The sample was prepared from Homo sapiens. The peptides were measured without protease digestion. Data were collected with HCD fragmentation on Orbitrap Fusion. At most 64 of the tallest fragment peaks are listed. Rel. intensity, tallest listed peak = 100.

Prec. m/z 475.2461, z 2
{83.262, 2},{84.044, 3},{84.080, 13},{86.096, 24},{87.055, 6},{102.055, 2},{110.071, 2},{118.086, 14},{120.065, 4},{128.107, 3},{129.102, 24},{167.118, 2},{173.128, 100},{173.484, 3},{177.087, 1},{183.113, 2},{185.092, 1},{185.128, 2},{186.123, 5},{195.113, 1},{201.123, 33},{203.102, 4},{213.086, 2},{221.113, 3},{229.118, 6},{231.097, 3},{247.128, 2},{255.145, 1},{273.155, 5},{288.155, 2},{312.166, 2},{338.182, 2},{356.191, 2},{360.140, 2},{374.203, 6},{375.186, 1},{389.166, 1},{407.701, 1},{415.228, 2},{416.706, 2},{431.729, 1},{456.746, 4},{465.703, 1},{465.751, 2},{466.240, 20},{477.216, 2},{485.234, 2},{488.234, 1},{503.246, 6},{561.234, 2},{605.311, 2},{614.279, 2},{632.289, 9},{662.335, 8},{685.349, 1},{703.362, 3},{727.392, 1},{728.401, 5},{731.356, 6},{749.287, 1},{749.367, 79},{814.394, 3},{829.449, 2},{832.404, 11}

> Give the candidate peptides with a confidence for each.
SLSGKTEEV
Match probability: 99%

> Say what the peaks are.
173.128 a(2)
749.367 y(7)
201.123 b(2)
86.096 L/I immonium
466.240 p-H2O++
118.086 y(1)
84.080 K-NH3 immonium
832.404 b(8)
662.335 y(6)
374.203 int SGKT
731.356 y(7)-H2O
229.118 y(2)-H2O
186.123 int GK
273.155 int SGK
203.102 int TE-CO
703.362 b(7)
231.097 int TE
814.394 b(8)-H2O
84.044 E-H2O immonium
360.140 int TEE
288.155 b(3)
102.055 E immonium
605.311 y(5)
183.113 b(2)-H2O
247.128 y(2)
477.216 y(4)
416.706 b(8)++
213.086 int TE-H2O
407.701 b(8)-H2O++
255.145 int SGK-H2O
685.349 b(7)-H2O
431.729 y(8)++
375.186 y(7)++
488.234 int KTEE

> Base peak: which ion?
m/z 173.128 = a(2); the first 2 residues (SL), charge 1+, minus CO.

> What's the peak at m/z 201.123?
At m/z 201.123 the ion is b(2), which denotes the first 2 residues (SL), charge 1+.

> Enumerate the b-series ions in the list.
b2, b3, b7 and b8.